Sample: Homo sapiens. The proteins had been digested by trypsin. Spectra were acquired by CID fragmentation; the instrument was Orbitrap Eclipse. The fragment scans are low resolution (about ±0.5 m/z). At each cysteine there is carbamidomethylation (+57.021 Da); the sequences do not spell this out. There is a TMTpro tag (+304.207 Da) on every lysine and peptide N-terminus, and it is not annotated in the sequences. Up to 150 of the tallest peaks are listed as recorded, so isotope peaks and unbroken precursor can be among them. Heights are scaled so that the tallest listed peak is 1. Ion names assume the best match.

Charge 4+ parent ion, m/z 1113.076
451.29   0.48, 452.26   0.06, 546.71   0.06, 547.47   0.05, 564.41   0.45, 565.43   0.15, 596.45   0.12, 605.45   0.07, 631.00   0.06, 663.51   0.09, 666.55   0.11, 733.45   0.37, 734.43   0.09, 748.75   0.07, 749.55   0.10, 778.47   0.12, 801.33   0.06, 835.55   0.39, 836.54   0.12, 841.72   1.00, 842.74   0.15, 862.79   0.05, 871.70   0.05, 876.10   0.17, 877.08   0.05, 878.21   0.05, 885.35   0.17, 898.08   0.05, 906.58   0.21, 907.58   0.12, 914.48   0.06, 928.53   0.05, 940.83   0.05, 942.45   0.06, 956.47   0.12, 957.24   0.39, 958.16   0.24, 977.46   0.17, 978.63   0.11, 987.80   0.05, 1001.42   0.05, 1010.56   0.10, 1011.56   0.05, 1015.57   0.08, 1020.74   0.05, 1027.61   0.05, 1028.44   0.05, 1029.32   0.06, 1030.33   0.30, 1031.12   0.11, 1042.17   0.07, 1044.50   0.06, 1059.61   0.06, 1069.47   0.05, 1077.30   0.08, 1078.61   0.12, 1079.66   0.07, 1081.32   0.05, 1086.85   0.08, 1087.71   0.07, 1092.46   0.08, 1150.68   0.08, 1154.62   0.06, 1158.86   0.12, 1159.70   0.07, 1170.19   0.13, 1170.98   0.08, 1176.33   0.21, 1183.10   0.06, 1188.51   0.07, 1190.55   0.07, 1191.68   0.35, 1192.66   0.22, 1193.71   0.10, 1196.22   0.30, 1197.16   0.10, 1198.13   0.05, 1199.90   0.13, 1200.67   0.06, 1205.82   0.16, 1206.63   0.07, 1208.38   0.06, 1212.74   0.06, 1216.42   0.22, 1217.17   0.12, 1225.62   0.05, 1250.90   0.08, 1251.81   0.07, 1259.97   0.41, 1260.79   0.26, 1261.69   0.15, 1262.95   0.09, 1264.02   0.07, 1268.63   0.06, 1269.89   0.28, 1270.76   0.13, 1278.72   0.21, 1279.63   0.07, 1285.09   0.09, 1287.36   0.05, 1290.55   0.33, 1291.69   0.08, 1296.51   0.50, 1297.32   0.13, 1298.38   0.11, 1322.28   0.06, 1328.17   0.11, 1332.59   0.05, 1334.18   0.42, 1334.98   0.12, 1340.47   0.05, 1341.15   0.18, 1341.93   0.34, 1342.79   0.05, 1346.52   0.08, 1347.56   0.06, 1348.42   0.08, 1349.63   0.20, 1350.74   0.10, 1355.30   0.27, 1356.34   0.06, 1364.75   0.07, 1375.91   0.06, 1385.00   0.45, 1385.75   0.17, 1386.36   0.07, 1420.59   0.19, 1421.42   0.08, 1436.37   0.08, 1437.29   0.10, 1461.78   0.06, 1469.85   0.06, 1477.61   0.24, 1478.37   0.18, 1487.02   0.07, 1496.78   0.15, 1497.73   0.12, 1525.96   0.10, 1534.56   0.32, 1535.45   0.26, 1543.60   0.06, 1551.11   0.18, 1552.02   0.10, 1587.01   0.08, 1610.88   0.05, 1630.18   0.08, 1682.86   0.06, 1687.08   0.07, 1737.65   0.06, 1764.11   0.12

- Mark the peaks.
  451.29 = y1, 564.41 = y2, 663.51 = y3, 778.47 = y4, 835.55 = y5, 906.58 = y6, 1078.61 = y8, 1364.75 = y11, 1030.33 = y17^2, 1158.86 = y20^2, 1216.42 = y21^2, 1259.97 = y22^2, 1341.15 = y23^2, 1385.00 = y24^2, 1420.59 = y25^2, 1551.11 = y27^2, 605.45 = b3, 733.45 = b4, 977.46 = b6, 1092.46 = b7, 1191.68 = b8, 1278.72 = b9, 1349.63 = b10, 1496.78 = b11, 1610.88 = b12, 1196.22 = b20^2, 1269.89 = b21^2, 1534.56 = b26-H2O^2, 1477.61 = y26^2 or b25-H2O^2, 452.26 = y1 M+1, 565.43 = y2 M+1, 734.43 = b4 M+1, 836.54 = y5 M+1, 907.58 = y6 M+1, 978.63 = b6 M+1, 1079.66 = y8 M+1, 1192.66 = b8 M+1, 1279.63 = b9 M+1, 1350.74 = b10 M+1, 1497.73 = b11 M+1

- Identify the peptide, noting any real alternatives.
  ATQQPFDVSAFNASYSDSGLFGIYTISQATAAGDVIK (99%)

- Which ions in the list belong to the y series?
  y1, y2, y3, y4, y5, y6, y8, y11, y17, y20, y21, y22, y23, y24, y25 and y27.

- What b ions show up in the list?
  b3, b4, b6, b7, b8, b9, b10, b11, b12, b20 and b21.

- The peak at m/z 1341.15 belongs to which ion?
  The peak at m/z 1341.15 comes from y23^2, that is, the last 23 residues (YSDSGLFGIYTISQATAAGDVIK), charge 2+.